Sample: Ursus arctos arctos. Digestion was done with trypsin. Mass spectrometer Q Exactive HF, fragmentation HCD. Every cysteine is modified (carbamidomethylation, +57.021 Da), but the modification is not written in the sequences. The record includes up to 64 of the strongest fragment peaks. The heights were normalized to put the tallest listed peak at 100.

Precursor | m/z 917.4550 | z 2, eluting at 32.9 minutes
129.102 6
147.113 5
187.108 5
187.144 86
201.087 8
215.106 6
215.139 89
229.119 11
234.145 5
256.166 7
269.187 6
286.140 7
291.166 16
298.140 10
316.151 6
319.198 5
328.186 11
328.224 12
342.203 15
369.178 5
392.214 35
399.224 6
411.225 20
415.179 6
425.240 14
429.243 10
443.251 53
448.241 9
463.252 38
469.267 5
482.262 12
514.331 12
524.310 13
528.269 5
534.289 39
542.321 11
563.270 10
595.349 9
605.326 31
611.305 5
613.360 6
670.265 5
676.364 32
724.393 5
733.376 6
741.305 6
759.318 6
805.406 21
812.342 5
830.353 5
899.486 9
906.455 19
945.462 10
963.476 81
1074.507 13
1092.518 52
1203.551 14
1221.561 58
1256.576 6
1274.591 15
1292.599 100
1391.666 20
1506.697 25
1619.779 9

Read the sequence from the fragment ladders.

Precursor m/z 917.4550 at 2+ works out to 1832.895 Da neutral mass.

y series, read from the C-terminus, starting from water plus a proton (19.018):
y1 147.113: +128.095 = K
y2 234.145: +87.032 = S
y3 291.166: +57.021 = G
y4 392.214: +101.048 = T
y5 463.252: +71.038 = A
y6 534.289: +71.037 = A
y7 605.326: +71.037 = A
y8 676.364: +71.038 = A
y9 805.406: +129.042 = E
y10 906.455: +101.049 = T
y11 963.476: +57.021 = G
y12 1092.518: +129.042 = E
y13 1221.561: +129.043 = E
y14 1292.599: +71.038 = A
y15 1391.666: +99.067 = V
y16 1506.697: +115.031 = D
y17 1619.779: +113.082 = L/I
Step from the last y ion to MH+: 214.12 = possibly L/I + T (order not shown)

b ladder, read from the N-terminal end, beginning with a proton (1.007):
b2 215.139: +214.132 = possibly L/I + T (order not shown)
b3 328.224: +113.085 = L/I
b4 443.251: +115.027 = D
b5 542.321: +99.070 = V
b6 613.360: +71.039 = A

Result: {214.132}LDVAEEGTEAAAATGSK, incomplete where a mass is shown. I and L are not distinguished.

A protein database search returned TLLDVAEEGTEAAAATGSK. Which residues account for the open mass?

TL accounts for the 214.132 gap (calc. 214.132).
Peptide mass: 1832.900 Da (calculated).

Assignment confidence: 0.99
Fragment matches:
m/z 1292.599: y14
m/z 215.139: b2
m/z 187.144: a2
m/z 963.476: y11
m/z 1221.561: y13
m/z 443.251: b4
m/z 1092.518: y12
m/z 534.289: y6
m/z 463.252: y5
m/z 392.214: y4
m/z 676.364: y8
m/z 605.326: y7
m/z 1506.697: y16
m/z 805.406: y9
m/z 1391.666: y15
m/z 906.455: y10
m/z 291.166: y3
m/z 342.203: internal LLD
m/z 1274.591: y14-H2O
m/z 1203.551: y13-H2O
m/z 425.240: b4-H2O
m/z 1074.507: y12-H2O
m/z 524.310: b5-H2O
m/z 328.224: b3
m/z 542.321: b5
m/z 328.186: internal LDV
m/z 229.119: internal LD
m/z 945.462: y11-H2O
m/z 1619.779: y17
m/z 595.349: b6-H2O
m/z 201.087: internal AE
m/z 286.140: internal DVA
m/z 129.102: y1-H2O
m/z 399.224: internal LDVA
m/z 613.360: b6
m/z 147.113: y1
m/z 724.393: b7-H2O
m/z 234.145: y2